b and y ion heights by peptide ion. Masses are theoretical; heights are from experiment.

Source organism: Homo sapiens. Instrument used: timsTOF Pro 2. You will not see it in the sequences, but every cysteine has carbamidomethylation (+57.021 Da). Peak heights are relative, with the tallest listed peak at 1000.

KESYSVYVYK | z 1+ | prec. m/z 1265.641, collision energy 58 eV
	508.240	755 b4
	572.308	267 y4
	595.272	267 b5
	671.376	233 y5
	694.341	611 b6
	758.408	678 y6
	857.404	344 b7
	956.472	1000 b8
	1008.504	122 y8
	1119.536	256 b9
	1137.546	944 y9

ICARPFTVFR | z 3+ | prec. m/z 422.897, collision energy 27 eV
	274.122	323 b2
	322.187	118 y2
	421.256	871 y3
	473.252	774 b8(2+)
	497.285	430 y8(2+)
	522.303	817 y4
	546.787	538 b9(2+)
	577.300	462 y9(2+)
	669.372	108 y5
	766.425	1000 y6
	922.526	118 y7

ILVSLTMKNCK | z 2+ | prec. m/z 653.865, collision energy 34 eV
	227.175	444 b2
	326.244	600 b3
	627.408	645 b6
	758.448	911 b7
	894.454	1000 y7
	981.486	244 y8
	1080.554	800 y9
	1193.638	556 y10

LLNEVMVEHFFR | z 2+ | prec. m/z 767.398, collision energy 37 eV
	322.187	255 y2
	341.218	248 b3
	469.256	190 y3
	470.261	270 b4
	569.329	161 b5
	606.315	1000 y4
	700.370	190 b6
	735.357	212 y5
	834.426	416 y6
	965.466	555 y7
	1064.535	88 y8
	1065.540	73 b9
	1193.577	197 y9
	1212.608	80 b10
	1307.620	73 y10
	1359.677	80 b11

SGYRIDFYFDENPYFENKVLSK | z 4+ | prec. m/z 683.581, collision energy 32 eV
	347.229	645 y3
	464.225	329 b4
	575.272	342 b9(2+)
	577.309	132 b5
	612.835	1000 y10(2+)
	632.785	474 b10(2+)
	669.856	960 y11(2+)
	688.435	579 y6
	692.336	803 b6
	734.378	974 y12(2+)
	791.891	329 y13(2+)
	817.478	513 y7
	839.405	776 b7
	946.957	553 y15(2+)
	964.546	290 y8
	1002.468	171 b8
	1020.491	631 y16(2+)
	1224.662	526 y10

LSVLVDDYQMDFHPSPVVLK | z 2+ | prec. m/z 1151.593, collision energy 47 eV
	555.386	587 y5
	627.371	1000 b6
	739.471	609 y7
	1023.599	370 y9
	1033.520	283 b9
	1397.725	891 y12
	1563.715	522 b13